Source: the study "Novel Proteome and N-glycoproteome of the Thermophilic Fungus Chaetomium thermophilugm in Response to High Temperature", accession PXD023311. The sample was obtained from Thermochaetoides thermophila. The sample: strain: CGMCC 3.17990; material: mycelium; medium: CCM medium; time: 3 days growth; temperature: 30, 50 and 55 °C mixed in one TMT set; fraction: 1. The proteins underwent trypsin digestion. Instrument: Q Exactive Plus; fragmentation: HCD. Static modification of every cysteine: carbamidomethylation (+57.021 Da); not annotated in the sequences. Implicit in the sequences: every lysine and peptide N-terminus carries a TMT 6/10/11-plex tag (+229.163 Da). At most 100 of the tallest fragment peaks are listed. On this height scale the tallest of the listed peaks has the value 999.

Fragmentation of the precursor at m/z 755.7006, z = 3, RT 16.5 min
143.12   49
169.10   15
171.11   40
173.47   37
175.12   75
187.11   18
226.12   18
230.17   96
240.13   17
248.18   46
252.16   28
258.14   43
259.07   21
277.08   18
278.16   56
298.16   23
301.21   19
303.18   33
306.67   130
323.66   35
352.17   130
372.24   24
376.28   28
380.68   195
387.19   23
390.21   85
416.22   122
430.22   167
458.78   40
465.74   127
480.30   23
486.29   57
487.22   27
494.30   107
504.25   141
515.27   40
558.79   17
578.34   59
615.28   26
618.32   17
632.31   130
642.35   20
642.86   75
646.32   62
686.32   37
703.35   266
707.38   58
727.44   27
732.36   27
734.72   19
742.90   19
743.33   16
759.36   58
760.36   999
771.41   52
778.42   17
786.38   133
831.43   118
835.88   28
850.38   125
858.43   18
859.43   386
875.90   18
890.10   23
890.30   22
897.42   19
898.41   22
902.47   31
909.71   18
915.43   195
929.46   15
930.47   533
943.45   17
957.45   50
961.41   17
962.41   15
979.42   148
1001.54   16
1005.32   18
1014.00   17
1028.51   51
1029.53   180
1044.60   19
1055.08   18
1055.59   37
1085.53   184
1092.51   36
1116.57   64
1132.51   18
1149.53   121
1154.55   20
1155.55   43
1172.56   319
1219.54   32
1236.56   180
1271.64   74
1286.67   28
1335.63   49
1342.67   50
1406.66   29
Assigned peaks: {"int(VA-CO)": 143.12, "int(VS-H2O)": 169.10, "int(VA)": 171.11, "y1+": 175.12, "int(VS)": 187.11, "whole tag": 230.17, "int(AVS-H2O)": 240.13, "int(AVS)": 258.14, "int(EM(ox)-H2O)": 259.07, "int(EM(ox))": 277.08, "b1+": 301.21, "y2+": 303.18, "b2+": 372.24, "int(SGLE)": 387.19, "y3+": 390.21, "b3+": 486.29, "y4-NH3+": 487.22, "y4+": 504.25, "y5-NH3+": 615.28, "a4+": 618.32, "y5+": 632.31, "b4+": 646.32, "a6+": 732.36, "b6-NH3+": 743.33, "b6+": 760.36, "y7-CH4SO+": 786.38, "a7+": 831.43, "y7+": 850.38, "b7+": 859.43, "a8+": 902.47, "y8-CH4SO+": 915.43, "b8+": 930.47, "y8-H2O+": 961.41, "y8-NH3+": 962.41, "y8+": 979.42, "a9+": 1001.54, "y9-CH4SO+": 1028.51, "b9+": 1029.53, "y10-CH4SO+": 1085.53, "y9+": 1092.51, "b10+": 1116.57, "y10-NH3+": 1132.51, "y10+": 1149.53, "y11-CH4SO+": 1172.56, "y11-NH3+": 1219.54, "y11+": 1236.56, "y12-CH4SO+": 1271.64, "b12+": 1286.67, "y12+": 1335.63, "y13-CH4SO+": 1342.67, "y13+": 1406.66}
Proposed sequence: AANCGGVAVSGLEM(ox)AQNSQR
Assignment confidence: 0.99
Mods: oxidation on M14
Calculated monoisotopic mass: 2264.0841 Da
Intensity explained: 68%
Cleavages seen: 17 of 19
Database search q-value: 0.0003
Protein: Glutamate dehydrogenase (CTHT_0027970, G0S7F6)
Protein's organism: Chaetomium thermophilum
Neutral mass: 2264.080 Da
Order not fixed by the main ion series: M14-A15